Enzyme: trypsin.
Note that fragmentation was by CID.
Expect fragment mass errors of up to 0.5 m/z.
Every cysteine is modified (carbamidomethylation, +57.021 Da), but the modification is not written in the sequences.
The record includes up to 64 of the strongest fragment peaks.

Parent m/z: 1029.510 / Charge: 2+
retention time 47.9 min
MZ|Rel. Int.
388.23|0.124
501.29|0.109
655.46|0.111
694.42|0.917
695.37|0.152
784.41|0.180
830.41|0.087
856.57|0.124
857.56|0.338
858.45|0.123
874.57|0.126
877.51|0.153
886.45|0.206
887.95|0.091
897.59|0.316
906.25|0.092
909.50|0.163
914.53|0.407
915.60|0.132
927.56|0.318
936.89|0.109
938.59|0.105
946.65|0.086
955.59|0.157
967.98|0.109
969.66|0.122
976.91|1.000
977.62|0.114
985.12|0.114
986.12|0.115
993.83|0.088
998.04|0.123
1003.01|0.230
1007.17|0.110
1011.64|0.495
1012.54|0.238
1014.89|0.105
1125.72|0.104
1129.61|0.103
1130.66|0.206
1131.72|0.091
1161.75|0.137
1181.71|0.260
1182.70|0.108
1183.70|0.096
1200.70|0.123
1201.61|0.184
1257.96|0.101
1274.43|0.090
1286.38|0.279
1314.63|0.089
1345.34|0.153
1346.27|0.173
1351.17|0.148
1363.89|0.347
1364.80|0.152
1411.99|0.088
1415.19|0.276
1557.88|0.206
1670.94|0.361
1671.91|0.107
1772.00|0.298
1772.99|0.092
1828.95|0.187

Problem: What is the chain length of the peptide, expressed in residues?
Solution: 19 residues in total.

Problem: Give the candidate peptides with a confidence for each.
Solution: RAVEQAELNGLNDFLTGPN
Probability correct: 0.99

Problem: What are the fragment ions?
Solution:
388.23	y(4)
501.29	y(5)
877.51	y(8)
1161.75	y(11)
655.46	b(6)
784.41	b(7)
897.59	b(8)
1011.64	b(9)
1181.71	b(11)
1557.88	b(14)
1670.94	b(15)
1772.00	b(16)
1828.95	b(17)
1012.54	b(9) 13C
1182.70	b(11) 13C
1671.91	b(15) 13C
1772.99	b(16) 13C

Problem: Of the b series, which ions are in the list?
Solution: b6, b7, b8, b9, b11, b14, b15, b16 and b17.